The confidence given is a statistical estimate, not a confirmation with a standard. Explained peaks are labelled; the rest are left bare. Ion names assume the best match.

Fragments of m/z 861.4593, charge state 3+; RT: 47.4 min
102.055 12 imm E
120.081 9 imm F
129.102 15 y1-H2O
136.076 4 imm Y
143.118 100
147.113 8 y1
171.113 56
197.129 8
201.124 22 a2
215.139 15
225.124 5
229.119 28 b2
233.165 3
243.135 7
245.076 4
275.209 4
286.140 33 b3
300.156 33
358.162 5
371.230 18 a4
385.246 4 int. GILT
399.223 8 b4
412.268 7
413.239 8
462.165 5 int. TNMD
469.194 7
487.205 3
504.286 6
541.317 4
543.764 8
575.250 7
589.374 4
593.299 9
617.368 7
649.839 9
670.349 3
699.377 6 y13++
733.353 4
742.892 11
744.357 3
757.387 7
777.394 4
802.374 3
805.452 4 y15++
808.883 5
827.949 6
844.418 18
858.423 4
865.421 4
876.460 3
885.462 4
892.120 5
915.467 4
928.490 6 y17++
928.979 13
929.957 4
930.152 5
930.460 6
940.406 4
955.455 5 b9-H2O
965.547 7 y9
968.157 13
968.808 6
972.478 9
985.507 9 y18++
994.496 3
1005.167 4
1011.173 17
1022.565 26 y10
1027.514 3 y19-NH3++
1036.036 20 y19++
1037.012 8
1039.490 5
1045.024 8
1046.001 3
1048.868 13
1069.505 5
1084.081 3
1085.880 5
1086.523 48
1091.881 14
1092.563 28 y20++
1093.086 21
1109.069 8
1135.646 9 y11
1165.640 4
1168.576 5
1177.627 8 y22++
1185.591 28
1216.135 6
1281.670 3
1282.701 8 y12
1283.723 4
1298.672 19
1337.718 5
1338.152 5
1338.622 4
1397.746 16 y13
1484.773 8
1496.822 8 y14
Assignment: VEGILTNMDIVDFLGGGSKYNLVK
Confidence: 99%
Mods: none | Share of listed intensity explained: 31% | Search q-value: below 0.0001 | Source protein: CBS domain (MMP1252, Q6LXU5) | Observed mass: 2581.356 Da | Residues whose order the peaks leave open: V1-E2, M8-D9, G16-V23
Likely co-fragmented peptide: AVELEDLNETIKTMSDGISVLVNQSSEEHKK [z=4] - b2 171.113, y2 275.209, b3 300.156, y3 412.268, b4 413.239, y5 670.349, y6 757.387, y7 844.418, y8 972.478, y9 1086.523, y10 1185.591, y11 1298.672, y13 1484.773

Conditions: Species in the dataset: Nitratidesulfovibrio vulgaris str. Hildenborough and Methanococcus maripaludis S2. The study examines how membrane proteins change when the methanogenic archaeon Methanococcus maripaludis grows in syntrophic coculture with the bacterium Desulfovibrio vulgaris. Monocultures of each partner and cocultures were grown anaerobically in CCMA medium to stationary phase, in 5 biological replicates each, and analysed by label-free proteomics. Protease: trypsin. For these measurements the instrument was Orbitrap Exploris 480 and fragmentation was done by HCD.